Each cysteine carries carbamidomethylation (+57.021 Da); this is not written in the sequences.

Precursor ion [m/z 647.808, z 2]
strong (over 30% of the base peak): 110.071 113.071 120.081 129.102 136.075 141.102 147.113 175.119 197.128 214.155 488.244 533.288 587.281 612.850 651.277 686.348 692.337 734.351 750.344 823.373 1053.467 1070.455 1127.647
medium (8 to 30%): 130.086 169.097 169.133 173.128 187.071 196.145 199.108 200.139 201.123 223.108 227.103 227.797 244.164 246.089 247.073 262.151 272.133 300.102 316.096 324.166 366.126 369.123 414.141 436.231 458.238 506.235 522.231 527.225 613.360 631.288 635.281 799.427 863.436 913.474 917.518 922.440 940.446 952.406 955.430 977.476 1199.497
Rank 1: QLTEMGFPESR (prob. 99%)
Protein: Ubiquitin-associated domain-containing protein 1 (Ubac1, Q8VDI7)
Residues: 199-209
Measured neutral mass: 1293.601 Da
What each peak is:
120.081: F immonium
175.119: y1
214.155: a2
262.151: y2
488.244: y4
692.337: y6
823.373: y7
1053.467: y9
Probable co-eluting peptide: EGMNIVEAM[+15.9949]ER, charge 2, m/z 647.79; its peaks: b2 187.071, y4 522.231, y5 651.277, y6 750.344, y8 977.476

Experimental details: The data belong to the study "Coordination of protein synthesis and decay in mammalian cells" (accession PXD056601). The sample is from Mus musculus. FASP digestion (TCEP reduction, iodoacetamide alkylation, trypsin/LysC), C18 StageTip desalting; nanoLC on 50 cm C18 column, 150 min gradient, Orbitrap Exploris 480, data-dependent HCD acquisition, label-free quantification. The enzyme used for digestion was trypsin. Fragmentation was carried out by HCD, with Orbitrap Exploris 480 as the instrument.